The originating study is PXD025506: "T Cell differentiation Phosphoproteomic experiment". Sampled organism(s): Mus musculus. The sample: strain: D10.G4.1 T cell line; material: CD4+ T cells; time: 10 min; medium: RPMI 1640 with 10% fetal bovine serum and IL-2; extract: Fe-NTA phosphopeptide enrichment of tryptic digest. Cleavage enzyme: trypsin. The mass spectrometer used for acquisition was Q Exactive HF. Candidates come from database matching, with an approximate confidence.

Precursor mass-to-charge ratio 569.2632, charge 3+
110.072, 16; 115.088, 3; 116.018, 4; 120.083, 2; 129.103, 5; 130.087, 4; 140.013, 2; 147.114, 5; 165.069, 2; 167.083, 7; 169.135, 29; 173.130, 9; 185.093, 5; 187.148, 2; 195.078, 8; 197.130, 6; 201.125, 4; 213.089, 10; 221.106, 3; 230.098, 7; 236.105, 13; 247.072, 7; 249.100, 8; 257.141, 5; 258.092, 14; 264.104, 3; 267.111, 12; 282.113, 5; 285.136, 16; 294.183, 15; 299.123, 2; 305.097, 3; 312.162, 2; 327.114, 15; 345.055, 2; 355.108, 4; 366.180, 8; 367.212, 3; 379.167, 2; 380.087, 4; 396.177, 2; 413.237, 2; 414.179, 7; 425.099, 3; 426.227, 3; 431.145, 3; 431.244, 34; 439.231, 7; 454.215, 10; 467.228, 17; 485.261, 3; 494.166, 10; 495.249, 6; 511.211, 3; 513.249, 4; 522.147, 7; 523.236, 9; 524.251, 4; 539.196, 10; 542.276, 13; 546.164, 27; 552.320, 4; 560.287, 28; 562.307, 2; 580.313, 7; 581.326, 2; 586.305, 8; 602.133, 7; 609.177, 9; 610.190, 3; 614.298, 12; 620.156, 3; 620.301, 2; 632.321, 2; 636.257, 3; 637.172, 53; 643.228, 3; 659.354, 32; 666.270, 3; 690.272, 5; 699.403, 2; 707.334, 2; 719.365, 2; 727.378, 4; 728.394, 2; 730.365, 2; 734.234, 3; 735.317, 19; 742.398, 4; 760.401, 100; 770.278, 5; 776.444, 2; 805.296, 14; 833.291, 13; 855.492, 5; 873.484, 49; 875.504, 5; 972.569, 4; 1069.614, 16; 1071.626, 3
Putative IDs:
1) DPS[+79.9663]PC[+57.0215]PVITVEHFK | very high, 98%
Calculated monoisotopic mass: 1704.7583 Da
Cleavages seen: 11 of 13
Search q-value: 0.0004
Source protein: AP2 associated kinase 1 (Aak1, A0A571BEI2)
Neutral mass: 1704.768 Da
Fragment annotation: 110.072 = immonium H, 120.083 = immonium F, 129.103 = y_1-H2O, 130.087 = y_1-NH3, 147.114 = y_1, 169.135 = internal PV-CO, 173.130 = internal TV-CO, 185.093 = a_2, 195.078 = b_2-H2O, 197.130 = internal PV, 201.125 = internal TV, 213.089 = b_2, 230.098 = internal PC[+57.0215]-CO, 249.100 = internal EH-H2O, 257.141 = internal HF-CO, 258.092 = internal PC[+57.0215], 267.111 = internal EH, 282.113 = b_3-H3PO4, 285.136 = internal HF, 294.183 = y_2, 366.180 = internal VEH, 379.167 = b_4-H3PO4, 380.087 = b_3, 414.179 = internal EHF, 431.244 = y_3, 454.215 = internal PC[+57.0215]PV, 467.228 = internal TVEH, 513.249 = internal VEHF, 522.147 = internal PS[+79.9663]PC[+57.0215], 539.196 = b_5-H3PO4, 542.276 = y_4-H2O, 560.287 = y_4, 609.177 = a_5, 637.172 = b_5, 659.354 = y_5, 734.234 = b_6, 735.317 = b_7-H3PO4, 742.398 = y_6-H2O, 760.401 = y_6, 805.296 = a_7, 833.291 = b_7, 873.484 = y_7, 1069.614 = y_9